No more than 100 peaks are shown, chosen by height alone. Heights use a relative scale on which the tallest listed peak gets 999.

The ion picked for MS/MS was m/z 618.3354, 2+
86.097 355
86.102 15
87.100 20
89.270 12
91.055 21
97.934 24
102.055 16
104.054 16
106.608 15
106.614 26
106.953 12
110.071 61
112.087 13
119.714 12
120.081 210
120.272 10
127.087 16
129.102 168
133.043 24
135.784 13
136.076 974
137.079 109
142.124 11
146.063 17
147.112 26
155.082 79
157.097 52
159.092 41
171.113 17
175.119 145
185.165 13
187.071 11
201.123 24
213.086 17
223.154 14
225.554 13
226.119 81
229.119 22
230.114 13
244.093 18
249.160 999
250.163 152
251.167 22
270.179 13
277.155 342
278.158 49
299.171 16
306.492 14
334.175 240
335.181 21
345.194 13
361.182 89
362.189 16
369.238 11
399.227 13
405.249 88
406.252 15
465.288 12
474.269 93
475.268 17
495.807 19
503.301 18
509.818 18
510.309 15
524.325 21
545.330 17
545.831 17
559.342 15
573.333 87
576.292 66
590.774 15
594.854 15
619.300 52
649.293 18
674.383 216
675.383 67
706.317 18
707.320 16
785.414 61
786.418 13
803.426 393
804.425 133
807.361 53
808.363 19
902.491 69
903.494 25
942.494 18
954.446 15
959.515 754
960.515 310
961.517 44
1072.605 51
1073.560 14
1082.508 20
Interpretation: YLGVETVLGER - 0.99
Modifications: none
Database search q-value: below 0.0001
Neutral mass: 1234.656 Da
Residues whose order the peaks leave open: G9-E10
Peak assignments: 86.097 is immonium L/I | 87.100 is immonium L/I 13C | 102.055 is immonium E | 112.087 is immonium R-NH3 | 129.102 is internal GV-CO | 136.076 is immonium Y | 137.079 is immonium Y 13C | 157.097 is internal GV | 171.113 is internal LG | 175.119 is y1 | 187.071 is internal GE | 201.123 is internal TV | 229.119 is internal VE | 249.160 is a2 | 250.163 is a2 13C | 251.167 is a2 13C2 | 270.179 is internal LGV | 277.155 is b2 | 278.158 is b2 13C | 334.175 is b3 | 335.181 is b3 13C | 361.182 is y3 | 362.189 is y3 13C | 474.269 is y4 | 573.333 is y5 | 674.383 is y6 | 675.383 is y6 13C | 785.414 is y7-H2O | 786.418 is y7-H2O 13C | 803.426 is y7 | 804.425 is y7 13C | 902.491 is y8 | 903.494 is y8 13C | 942.494 is y9-NH3 | 959.515 is y9 | 960.515 is y9 13C | 961.517 is y9 13C2 | 1072.605 is y10

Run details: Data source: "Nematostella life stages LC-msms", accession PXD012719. The biological source of the sample is Nematostella vectensis. Enzyme: trypsin. Spectra were recorded on Q Exactive using HCD fragmentation.